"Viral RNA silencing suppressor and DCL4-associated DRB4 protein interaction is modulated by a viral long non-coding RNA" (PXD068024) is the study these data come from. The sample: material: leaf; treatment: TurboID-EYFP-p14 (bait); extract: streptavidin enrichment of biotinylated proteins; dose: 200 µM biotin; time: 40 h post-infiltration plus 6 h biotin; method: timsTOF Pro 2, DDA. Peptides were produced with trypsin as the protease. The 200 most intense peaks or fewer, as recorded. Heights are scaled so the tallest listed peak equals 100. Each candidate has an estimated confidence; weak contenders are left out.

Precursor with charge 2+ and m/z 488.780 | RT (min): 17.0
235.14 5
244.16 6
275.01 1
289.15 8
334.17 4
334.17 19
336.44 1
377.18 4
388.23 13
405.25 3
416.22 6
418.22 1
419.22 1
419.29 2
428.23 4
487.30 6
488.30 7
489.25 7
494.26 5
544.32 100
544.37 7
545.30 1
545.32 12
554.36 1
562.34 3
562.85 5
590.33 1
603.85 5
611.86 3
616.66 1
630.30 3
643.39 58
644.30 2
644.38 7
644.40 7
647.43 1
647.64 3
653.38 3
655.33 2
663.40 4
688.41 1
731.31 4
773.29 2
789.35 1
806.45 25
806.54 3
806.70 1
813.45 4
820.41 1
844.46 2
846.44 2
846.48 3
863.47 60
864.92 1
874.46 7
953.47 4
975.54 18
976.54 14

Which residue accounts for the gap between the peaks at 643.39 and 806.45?
A difference of 163.06 is observed; it matches tyrosine (Y), residue mass 163.06.

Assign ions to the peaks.
* 334.17 = b3
* 377.18 = int. GYVG
* 388.23 = y3
* 544.32 = y5
* 643.39 = y6
* 688.41 = b7
* 806.45 = y7
* 846.44 = y8-NH3
* 863.47 = y8

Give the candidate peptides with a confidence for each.
LGYVGVVNR (confidence 99%)